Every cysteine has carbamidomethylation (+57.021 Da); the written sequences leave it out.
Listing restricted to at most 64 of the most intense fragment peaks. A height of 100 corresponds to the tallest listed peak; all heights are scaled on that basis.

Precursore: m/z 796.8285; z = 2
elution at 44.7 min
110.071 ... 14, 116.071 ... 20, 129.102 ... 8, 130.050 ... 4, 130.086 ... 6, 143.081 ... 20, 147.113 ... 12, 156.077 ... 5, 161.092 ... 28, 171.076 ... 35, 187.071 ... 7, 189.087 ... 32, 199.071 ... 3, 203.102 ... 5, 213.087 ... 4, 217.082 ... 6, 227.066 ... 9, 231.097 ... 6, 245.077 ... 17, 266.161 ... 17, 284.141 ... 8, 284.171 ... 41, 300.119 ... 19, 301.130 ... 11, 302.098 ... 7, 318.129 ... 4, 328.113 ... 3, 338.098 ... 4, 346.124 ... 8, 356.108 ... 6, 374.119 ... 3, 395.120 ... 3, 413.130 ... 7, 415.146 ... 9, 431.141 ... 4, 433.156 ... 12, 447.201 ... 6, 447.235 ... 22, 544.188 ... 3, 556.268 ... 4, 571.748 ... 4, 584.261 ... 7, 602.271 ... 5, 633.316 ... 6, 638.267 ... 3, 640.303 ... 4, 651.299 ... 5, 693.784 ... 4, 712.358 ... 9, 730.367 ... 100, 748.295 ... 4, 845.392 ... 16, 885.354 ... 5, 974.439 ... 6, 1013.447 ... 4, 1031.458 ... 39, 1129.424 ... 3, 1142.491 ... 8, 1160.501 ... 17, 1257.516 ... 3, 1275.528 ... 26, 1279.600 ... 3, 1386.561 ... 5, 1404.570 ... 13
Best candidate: STEDEGEDPWYHK (99%)
PTMs: none; Molecular formula: C69H93N17O27; Calculated mass: 1591.6427 Da; Error: -0.1 ppm; Share of listed intensity explained: 85%; Bond coverage: 11 of 12; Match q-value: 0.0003; Protein: Retinoschisin (RS1, F1MPS1); Residues: 24-36; Species: Bos taurus; Order not shown by the fragments: S1-T2
Fragment ions: y1 147.113; y2 284.171; y3 447.235; y4 633.316; y5 730.367; y6 845.392; y7 974.439; y8 1031.458; y9 1160.501; y10 1275.528; y10++ 638.267; y11 1404.570; b2 189.087; b3 318.129; b4 433.156; y1-H2O 129.102; y1-NH3 130.086; y2-H2O 266.161; y8-H2O 1013.447; y9-H2O 1142.491; y9-H2O++ 571.748; y10-H2O 1257.516; y11-H2O 1386.561; y11-H2O++ 693.784; b2-H2O 171.076; b3-H2O 300.119; b4-H2O 415.146; b5-H2O 544.188; a2 161.092; internal EG 187.071; internal TE-CO 203.102; internal DP 213.087; internal ED-CO 217.082; internal ED-H2O 227.066; internal TE 231.097; internal ED 245.077; internal PW 284.141; internal YH 301.130; internal DEG 302.098; internal TED-H2O 328.113; internal TED 346.124; internal EDE-H2O 356.108; internal EDE 374.119; internal EDEG 431.141; internal PWY 447.201; internal PWYH 584.261; imm(H) 110.071

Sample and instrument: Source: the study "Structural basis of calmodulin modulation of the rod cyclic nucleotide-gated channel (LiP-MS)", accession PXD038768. Organism(s): Bos taurus. Sample conditions: material: rod outer segment membranes. Digestion of the proteins employed trypsin. Acquisition: HCD on Orbitrap Exploris 480.